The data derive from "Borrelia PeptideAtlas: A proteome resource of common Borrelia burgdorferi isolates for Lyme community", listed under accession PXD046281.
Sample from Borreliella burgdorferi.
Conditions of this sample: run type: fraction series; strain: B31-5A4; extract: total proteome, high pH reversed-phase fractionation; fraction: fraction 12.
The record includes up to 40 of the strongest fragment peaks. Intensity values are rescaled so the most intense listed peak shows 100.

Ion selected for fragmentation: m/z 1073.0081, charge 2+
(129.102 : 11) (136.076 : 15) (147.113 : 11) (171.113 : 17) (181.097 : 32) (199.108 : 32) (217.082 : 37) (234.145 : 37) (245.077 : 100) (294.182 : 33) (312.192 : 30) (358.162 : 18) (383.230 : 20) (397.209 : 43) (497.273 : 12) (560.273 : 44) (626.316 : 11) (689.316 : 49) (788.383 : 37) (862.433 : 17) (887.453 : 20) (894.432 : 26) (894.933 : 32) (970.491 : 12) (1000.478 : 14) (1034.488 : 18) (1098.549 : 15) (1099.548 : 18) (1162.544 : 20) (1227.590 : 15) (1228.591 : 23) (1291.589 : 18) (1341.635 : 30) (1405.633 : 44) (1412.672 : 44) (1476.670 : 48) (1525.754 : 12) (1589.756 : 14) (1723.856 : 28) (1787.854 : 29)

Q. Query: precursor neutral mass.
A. That works out to 2144.002 Da: (m/z − 1.00728) × 2.

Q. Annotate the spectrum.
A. 129.10 is y1-H2O; 136.08 is imm(Y); 147.11 is y1; 171.11 is int. PT-CO; 181.10 is int. PT-H2O; 199.11 is int. PT; 217.08 is a2; 234.15 is y2; 245.08 is b2; 294.18 is int. IPT-H2O; 312.19 is int. IPT; 358.16 is b3; 383.23 is int. PTLA; 397.21 is y3; 497.27 is int. PTLAN; 560.27 is y4; 626.32 is int. PTLANE; 689.32 is y5; 788.38 is y6; 862.43 is y15-CH4SO++; 887.45 is y7; 894.43 is y15++; 894.93 is y15++ isotope; 970.49 is y8-CH4SO; 1034.49 is y8; 1098.55 is y9-CH4SO; 1099.55 is y9-CH4SO isotope; 1162.54 is y9; 1227.59 is y10-CH4SO; 1291.59 is y10; 1341.64 is y11-CH4SO; 1405.63 is y11; 1412.67 is y12-CH4SO; 1476.67 is y12; 1525.75 is y13-CH4SO; 1589.76 is y13; 1723.86 is y15-CH4SO; 1787.85 is y15

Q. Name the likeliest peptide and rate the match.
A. DEIPTLANEQM(+15.99)VVEYYSK, 99%

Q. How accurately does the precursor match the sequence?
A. The expected m/z is 1073.0065, making the error +1.5 ppm.

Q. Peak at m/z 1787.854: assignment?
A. m/z 1787.854, ion y15, the last 15 residues (PTLANEQMVVEYYSK), charge 1+.

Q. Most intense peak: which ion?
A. Ion: b2. m/z: 245.077. Corresponds to the first 2 residues (DE), charge 1+.

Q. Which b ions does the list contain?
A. b2 and b3.